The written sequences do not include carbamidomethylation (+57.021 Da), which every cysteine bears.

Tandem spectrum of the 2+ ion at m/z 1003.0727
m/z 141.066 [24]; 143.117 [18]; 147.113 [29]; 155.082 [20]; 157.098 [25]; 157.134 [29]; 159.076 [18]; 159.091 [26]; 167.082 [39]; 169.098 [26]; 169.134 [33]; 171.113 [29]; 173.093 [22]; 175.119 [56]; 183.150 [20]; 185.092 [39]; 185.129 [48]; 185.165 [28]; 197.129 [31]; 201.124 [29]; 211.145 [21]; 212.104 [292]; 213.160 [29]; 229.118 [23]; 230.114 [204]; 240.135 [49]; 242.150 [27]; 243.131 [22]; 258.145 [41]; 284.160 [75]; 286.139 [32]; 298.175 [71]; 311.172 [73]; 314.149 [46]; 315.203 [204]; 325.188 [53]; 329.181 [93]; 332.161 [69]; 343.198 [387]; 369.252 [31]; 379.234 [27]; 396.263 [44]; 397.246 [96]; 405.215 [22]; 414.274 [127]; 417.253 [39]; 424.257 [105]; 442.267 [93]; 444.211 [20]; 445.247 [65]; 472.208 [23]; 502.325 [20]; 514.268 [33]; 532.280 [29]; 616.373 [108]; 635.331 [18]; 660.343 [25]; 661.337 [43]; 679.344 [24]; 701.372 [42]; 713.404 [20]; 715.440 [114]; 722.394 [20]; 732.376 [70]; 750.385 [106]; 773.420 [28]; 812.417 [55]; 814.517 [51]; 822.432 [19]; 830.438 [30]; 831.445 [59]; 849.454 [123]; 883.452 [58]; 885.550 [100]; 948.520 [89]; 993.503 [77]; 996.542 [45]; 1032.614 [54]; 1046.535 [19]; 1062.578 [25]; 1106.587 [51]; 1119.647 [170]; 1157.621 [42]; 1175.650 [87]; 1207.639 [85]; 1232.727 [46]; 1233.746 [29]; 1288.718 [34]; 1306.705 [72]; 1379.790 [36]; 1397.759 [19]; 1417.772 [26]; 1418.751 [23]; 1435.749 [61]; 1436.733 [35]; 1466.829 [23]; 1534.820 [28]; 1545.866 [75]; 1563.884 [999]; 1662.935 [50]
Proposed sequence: GTALVPSFLSFAVVNLLEK, 99%
Modifications: none
Monoisotopic mass: 2004.1296 Da
Intensity explained: 66%
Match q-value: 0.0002
Protein: DNA topoisomerase 1 (topA, A0ABY3Z1Z7)
Location: 543-561
Species: Streptomyces rimosus
Explained peaks: 141.07 = b_2-H2O+ | 143.12 = internal AV-CO | 147.11 = y_1+ | 155.08 = internal TA-H2O | 157.10 = internal PS-CO | 157.13 = internal AL-CO | 159.08 = b_2+ | 167.08 = internal PS-H2O | 169.13 = internal VP-CO | 171.11 = internal AV | 173.09 = internal TA | 185.09 = internal PS | 185.13 = internal AL | 185.17 = internal LV-CO | 197.13 = internal VP | 201.12 = internal LS | 212.10 = b_3-H2O+ | 213.16 = internal LV | 230.11 = b_3+ | 258.15 = y_2-H2O+ | 284.16 = internal VPS | 314.15 = internal PSF-H2O | 315.20 = a_4+ | 325.19 = b_4-H2O+ | 332.16 = internal PSF | 343.20 = b_4+ | 397.25 = internal LVPS | 405.22 = internal SFAV | 414.27 = a_5+ | 417.25 = internal FAVV | 424.26 = b_5-H2O+ | 442.27 = b_5+ | 445.25 = internal PSFL | 502.33 = y_4+ | 532.28 = internal PSFLS | 616.37 = y_5+ | 679.34 = internal PSFLSF | 715.44 = y_6+ | 773.42 = b_8+ | 814.52 = y_7+ | 885.55 = y_8+ | 1032.61 = y_9+ | 1119.65 = y_10+ | 1232.73 = y_11+ | 1379.79 = y_12+ | 1466.83 = y_13+ | 1545.87 = y_14-H2O+ | 1563.88 = y_14+ | 1662.94 = y_15+

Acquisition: Taxon: Streptomyces rimosus subsp. rimosus. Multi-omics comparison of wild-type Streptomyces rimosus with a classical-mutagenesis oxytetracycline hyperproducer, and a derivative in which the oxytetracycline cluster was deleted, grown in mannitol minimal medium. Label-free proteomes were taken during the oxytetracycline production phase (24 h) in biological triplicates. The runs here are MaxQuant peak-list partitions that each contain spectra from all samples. Sample conditions: material: cells. Peptides were generated by digestion with trypsin. The instrument used was Q Exactive HF. Processing: isotope clusters collapsed and converted to charge 1; other peaks left as measured.